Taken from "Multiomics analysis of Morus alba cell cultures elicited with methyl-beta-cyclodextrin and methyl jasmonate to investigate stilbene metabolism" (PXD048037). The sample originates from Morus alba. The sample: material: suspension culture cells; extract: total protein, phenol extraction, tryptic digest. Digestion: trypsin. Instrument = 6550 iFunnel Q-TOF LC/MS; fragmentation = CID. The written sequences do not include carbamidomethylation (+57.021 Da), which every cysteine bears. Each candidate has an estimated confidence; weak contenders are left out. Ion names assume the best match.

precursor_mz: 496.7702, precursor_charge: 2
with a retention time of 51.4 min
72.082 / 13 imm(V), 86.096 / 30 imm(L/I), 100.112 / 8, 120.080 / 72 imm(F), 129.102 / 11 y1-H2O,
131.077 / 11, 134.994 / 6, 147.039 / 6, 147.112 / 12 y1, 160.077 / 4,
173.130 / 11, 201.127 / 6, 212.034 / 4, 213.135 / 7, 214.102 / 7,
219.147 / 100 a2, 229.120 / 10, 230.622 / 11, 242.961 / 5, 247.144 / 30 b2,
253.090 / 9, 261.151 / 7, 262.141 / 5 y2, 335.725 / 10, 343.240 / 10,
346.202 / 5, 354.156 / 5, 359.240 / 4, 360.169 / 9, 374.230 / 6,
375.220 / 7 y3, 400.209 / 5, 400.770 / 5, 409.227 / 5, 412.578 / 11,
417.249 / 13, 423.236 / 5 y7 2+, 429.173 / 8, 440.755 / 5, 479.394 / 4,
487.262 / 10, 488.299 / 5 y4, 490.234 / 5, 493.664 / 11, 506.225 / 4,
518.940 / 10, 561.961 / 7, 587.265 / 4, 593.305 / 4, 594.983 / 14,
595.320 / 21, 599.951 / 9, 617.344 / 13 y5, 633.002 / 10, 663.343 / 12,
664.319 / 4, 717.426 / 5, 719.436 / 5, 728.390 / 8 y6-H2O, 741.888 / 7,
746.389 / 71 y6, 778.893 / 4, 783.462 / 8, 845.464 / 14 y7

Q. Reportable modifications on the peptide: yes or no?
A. No, there is none to report.

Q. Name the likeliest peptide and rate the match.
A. FVEEILDK (almost certain, 99%)

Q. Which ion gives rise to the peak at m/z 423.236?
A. Ion y7 2+ is the peak at m/z 423.236: the last 7 residues (VEEILDK), charge 2+.

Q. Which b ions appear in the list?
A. b2.

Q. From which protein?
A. YbaK/aminoacyl-tRNA synthetase-associated domain-containing protein (L484_020173, W9QVS0, Morus notabilis), residues 323 to 330.

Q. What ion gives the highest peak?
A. mz=219.147; ion=a2; description=the first 2 residues (FV), charge 1+, minus CO